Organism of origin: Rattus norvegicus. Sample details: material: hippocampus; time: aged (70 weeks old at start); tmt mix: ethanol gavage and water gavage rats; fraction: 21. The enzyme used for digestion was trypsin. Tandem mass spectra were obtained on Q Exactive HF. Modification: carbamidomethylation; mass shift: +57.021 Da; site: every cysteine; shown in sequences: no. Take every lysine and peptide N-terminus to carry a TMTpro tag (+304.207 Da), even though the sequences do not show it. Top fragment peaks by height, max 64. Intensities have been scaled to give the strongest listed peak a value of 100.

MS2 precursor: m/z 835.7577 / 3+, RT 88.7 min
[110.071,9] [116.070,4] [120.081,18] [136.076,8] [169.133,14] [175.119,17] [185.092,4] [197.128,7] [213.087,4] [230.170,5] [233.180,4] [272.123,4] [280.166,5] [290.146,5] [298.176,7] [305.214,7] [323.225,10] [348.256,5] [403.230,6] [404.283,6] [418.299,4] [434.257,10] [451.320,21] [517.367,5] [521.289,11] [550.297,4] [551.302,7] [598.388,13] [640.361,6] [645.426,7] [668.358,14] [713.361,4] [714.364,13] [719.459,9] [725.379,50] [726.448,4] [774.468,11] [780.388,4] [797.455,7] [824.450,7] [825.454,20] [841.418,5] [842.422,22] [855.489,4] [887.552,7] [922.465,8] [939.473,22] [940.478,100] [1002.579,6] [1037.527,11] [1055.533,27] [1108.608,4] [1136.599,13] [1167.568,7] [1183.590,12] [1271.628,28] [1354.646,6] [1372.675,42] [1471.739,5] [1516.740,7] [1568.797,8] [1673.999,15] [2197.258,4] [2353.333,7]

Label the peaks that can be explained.
- y1, 175.12
- y2, 290.15
- y3, 403.23
- y4, 550.30
- y5, 713.36
- y6, 841.42
- b1, 434.26
- b2, 521.29
- b3, 668.36
- b4, 725.38
- b5, 824.45
- b6, 939.47
- a3, 640.36
- int GVD, 272.12
- int PVT-H2O, 280.17
- int PVT, 298.18
- immonium F, 120.08
- immonium Y, 136.08
- whole tag, 305.21

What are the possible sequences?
{"ESFGVDPVTSQNVQYFLDR": "99%"}

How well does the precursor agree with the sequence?
Calc. m/z 835.7575, error +0.2 ppm.